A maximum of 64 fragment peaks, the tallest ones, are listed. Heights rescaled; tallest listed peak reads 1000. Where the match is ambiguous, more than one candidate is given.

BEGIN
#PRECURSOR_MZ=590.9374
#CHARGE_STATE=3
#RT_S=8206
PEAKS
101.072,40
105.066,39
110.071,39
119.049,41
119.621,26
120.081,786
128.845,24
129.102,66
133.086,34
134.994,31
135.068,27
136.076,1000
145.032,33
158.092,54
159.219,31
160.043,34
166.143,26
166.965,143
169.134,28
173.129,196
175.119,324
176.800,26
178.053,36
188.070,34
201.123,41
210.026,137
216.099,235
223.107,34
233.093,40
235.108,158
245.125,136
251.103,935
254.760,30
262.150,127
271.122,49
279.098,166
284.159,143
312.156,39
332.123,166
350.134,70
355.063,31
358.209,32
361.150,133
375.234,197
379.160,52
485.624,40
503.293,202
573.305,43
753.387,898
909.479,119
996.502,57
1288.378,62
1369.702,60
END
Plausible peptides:
* DYFSDFSGVYSQISR, 99%
Elemental formula: C80H111N19O27
Calculated monoisotopic mass: 1769.7897 Da
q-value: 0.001
Precursor neutral mass: 1769.790 Da
Cleavage: one end was not made by the enzyme
Order not fixed by the main ion series: D1-Y2, F3-F6, G8-V9, Y10-S11
Fragment annotation: Imm-Q = 101.072; Imm-F = 120.081; Imm-Y = 136.076; y1-NH3 = 158.092; internal IS-CO = 173.129; y1 = 175.119; internal IS = 201.123; internal SQ = 216.099; internal FS = 235.108; y2-NH3 = 245.125; a2 = 251.103; y2 = 262.150; b2 = 279.098; internal FSD-H2O = 332.123; internal FSD = 350.134; y3-NH3 = 358.209; internal YSQ-H2O = 361.150; y3 = 375.234; internal YSQ = 379.160; y4 = 503.293; y5-NH3 = 573.305; y6 = 753.387; y8 = 909.479; y9 = 996.502

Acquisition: Protein cleavage by trypsin. Measured on Q Exactive HF.